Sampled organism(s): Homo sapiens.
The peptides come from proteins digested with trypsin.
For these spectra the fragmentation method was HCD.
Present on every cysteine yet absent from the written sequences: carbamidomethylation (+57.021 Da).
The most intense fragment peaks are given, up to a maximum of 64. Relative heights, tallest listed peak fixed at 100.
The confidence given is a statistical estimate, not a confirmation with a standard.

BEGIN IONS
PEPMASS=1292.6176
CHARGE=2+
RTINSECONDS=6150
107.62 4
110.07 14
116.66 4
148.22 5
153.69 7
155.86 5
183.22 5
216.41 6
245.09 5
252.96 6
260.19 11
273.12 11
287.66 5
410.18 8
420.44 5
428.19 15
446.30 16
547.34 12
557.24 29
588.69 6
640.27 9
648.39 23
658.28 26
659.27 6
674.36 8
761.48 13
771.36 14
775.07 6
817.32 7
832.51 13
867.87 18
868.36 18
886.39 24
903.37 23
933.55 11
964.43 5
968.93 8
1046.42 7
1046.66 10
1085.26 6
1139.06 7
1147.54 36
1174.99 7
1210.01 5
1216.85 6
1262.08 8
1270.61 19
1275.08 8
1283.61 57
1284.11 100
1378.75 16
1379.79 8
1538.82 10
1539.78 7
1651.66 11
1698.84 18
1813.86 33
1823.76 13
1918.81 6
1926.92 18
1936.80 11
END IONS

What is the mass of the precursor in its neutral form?
It comes to 2583.221 Da, via (m/z − 1.00728) × 2.

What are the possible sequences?
(ac)-TFHETLDCCGSSTLTALTTSVLK, 0.99

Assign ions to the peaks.
110.07 immonium H, 260.19 y2, 273.12 b2-H2O, 410.18 b3-H2O, 428.19 b3, 446.30 y4, 547.34 y5, 557.24 b4, 640.27 b5-H2O, 648.39 y6, 658.28 b5, 761.48 y7, 771.36 b6, 817.32 b14-H2O 2+, 832.51 y8, 867.87 b15-H2O 2+, 886.39 b7, 903.37 b16-H2O 2+, 933.55 y9, 968.93 b17 2+, 1046.42 b8, 1046.66 y10, 1139.06 y21-NH3 2+, 1147.54 y21 2+, 1283.61 parent-H2O 2+, 1284.11 parent-NH3 2+, 1538.82 y15, 1651.66 b14, 1698.84 y16, 1813.86 y17, 1823.76 b16, 1918.81 b17-H2O, 1926.92 y18

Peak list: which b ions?
b3, b4, b5, b6, b7, b8, b14, b16 and b17.

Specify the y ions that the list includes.
y2, y4, y5, y6, y7, y8, y9, y10, y15, y16, y17, y18 and y21.

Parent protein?
CD81 antigen (CD81, P60033), residues 149 to 171.

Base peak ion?
The peak at m/z 1284.11 is the ion parent-NH3 2+, which here means the whole peptide after loss of ammonia.